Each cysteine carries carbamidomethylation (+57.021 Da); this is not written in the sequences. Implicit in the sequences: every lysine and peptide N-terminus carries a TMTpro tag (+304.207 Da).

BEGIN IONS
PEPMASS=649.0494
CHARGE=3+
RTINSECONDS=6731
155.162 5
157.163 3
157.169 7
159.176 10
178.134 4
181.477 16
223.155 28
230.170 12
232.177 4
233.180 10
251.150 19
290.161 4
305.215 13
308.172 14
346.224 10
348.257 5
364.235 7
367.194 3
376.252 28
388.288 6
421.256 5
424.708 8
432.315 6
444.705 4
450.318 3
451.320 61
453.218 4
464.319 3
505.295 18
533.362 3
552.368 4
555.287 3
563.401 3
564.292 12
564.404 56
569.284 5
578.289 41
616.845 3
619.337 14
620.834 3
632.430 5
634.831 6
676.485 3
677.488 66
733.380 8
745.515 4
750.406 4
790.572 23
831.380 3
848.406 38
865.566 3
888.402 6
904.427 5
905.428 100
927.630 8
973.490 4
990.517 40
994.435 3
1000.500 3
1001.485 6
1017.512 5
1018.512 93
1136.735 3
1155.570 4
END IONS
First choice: AENNDGIHIILK - 99%
Modifications: only the fixed ones
Calculated monoisotopic mass: 1944.1290 Da
Error: -1.3 ppm
Matched intensity: 79%
Backbone bonds with an ion: 11 of 11
Precursor neutral mass: 1944.126 Da
Order not shown by the fragments: none
Fragment matches:
m/z 451.320: y1 +K
m/z 564.404: y2 +L
m/z 677.488: y3 +I
m/z 790.572: y4 +I
m/z 927.630: y5 +H
m/z 464.319: y5^2
m/z 376.252: b1 +A
m/z 505.295: b2 +E
m/z 619.337: b3 +N
m/z 733.380: b4 +N
m/z 848.406: b5 +D
m/z 905.428: b6 +G
m/z 1018.512: b7 +I
m/z 1155.570: b8 +H
m/z 578.289: b8^2
m/z 634.831: b9^2 +I
m/z 831.380: b5-17
m/z 888.402: b6-17
m/z 1000.500: b7-18
m/z 1001.485: b7-17
m/z 569.284: b8-18^2
m/z 348.257: a1
m/z 990.517: a7
m/z 223.155: int. IH-28
m/z 251.150: int. IH
m/z 308.172: int. GIH
m/z 364.235: int. IHI
m/z 421.256: int. GIHI
m/z 305.215: tag ion

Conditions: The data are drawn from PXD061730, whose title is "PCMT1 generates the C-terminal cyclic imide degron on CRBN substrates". The study covers Homo sapiens and Mus musculus. Sample conditions: run type: fraction series; material: hippocampus; tmt channels: wild type and Crbn knockout mice (4 each); fraction: 10. The digestion used trypsin. Acquired on Orbitrap Eclipse with HCD.